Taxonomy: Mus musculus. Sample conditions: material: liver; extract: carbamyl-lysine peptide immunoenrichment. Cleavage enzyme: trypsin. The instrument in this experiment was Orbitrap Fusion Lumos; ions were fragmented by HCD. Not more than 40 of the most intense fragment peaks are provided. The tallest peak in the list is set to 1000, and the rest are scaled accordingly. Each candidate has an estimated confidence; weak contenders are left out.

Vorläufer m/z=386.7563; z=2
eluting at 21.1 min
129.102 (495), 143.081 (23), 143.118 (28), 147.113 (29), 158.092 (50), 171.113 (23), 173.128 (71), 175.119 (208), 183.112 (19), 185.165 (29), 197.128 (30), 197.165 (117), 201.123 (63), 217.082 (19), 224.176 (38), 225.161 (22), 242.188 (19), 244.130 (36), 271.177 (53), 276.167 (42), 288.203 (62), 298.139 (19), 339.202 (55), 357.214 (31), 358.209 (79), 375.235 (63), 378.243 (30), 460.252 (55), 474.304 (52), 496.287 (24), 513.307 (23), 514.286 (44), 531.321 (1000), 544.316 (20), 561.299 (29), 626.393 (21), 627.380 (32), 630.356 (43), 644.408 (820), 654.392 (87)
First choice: KLGVSIR, probability 0.99
Formula: C34H65N11O9
Mass error: +1.8 ppm
Matched intensity: 70%
Precursor neutral mass: 771.498 Da
Order not fixed by the main ion series: none
Peak labels:
129.102 (495) = unassigned, 143.081 (23) = unassigned, 143.118 (28) = LG-CO internal, 147.113 (29) = unassigned, 158.092 (50) = y1-NH3, 171.113 (23) = LG internal, 173.128 (71) = SI-CO internal, 175.119 (208) = y1, 183.112 (19) = SI-H2O internal, 185.165 (29) = unassigned, 197.128 (30) = unassigned, 197.165 (117) = unassigned, 201.123 (63) = SI internal, 217.082 (19) = unassigned, 224.176 (38) = b2-H2O, 225.161 (22) = b2-NH3, 242.188 (19) = b2, 244.130 (36) = GVS internal, 271.177 (53) = y2-NH3, 276.167 (42) = unassigned, 288.203 (62) = y2, 298.139 (19) = unassigned, 339.202 (55) = unassigned, 357.214 (31) = LGVS internal, 358.209 (79) = y3-NH3, 375.235 (63) = y3, 378.243 (30) = prec-NH3²⁺, 460.252 (55) = unassigned, 474.304 (52) = y4, 496.287 (24) = unassigned, 513.307 (23) = unassigned, 514.286 (44) = unassigned, 531.321 (1000) = y5, 544.316 (20) = unassigned, 561.299 (29) = unassigned, 626.393 (21) = y6-H2O, 627.380 (32) = y6-NH3, 630.356 (43) = unassigned, 644.408 (820) = y6, 654.392 (87) = unassigned